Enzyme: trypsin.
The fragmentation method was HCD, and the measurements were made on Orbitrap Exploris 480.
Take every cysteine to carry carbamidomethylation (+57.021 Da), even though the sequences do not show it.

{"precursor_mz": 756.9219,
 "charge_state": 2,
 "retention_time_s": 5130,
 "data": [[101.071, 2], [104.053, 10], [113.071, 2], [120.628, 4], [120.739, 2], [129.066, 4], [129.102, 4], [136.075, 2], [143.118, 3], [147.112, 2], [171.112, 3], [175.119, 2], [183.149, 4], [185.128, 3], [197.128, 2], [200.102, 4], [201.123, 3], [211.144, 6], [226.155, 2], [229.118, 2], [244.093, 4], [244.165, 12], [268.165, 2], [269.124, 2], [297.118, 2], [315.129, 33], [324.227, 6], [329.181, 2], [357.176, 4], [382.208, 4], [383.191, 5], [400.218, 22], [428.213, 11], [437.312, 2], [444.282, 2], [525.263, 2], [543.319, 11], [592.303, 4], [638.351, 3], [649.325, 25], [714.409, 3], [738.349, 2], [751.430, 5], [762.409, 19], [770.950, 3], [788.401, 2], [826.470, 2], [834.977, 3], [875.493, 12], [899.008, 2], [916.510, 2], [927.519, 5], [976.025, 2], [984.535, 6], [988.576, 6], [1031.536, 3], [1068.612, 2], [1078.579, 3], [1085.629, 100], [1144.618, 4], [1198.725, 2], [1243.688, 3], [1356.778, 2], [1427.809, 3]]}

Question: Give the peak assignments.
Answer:
ion	m/z
y(1) +R	175.119
y(6)	592.303
y(7) +G	649.325
y(8) +I	762.409
y(9) +L	875.493
y(10) +L	988.576
y(11) +P	1085.629
y(11)^2	543.319
b(2) +AG	129.066
b(3) +A	200.102
b(4) +D	315.129
b(5) +I	428.213
b(6) +P	525.263
b(7) +L	638.351
b(8) +L	751.430
y(11)-NH3	1068.612
b(4)-H2O	297.118
a(2)	101.071
a(5)	400.218
internal IP-CO	183.149
internal DI-CO	201.123
internal IP	211.144
internal DI	229.118
internal GAD	244.093
internal IPL	324.227
internal GADI	357.176
internal IPLL	437.312

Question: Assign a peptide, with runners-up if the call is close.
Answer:
* AGADIPLLIGGATTSR, probability 99%
Likely interfering peptide: LGMNGQQIALVLDKQTDSLPK (3+), giving y(1) 147.112, b(2) 171.112, y(2) 244.165, y(4) 444.282, y(8) 916.510, y(9) 1031.536, y(10) 1144.618, y(11) 1243.688, y(12) 1356.778, y(13) 1427.809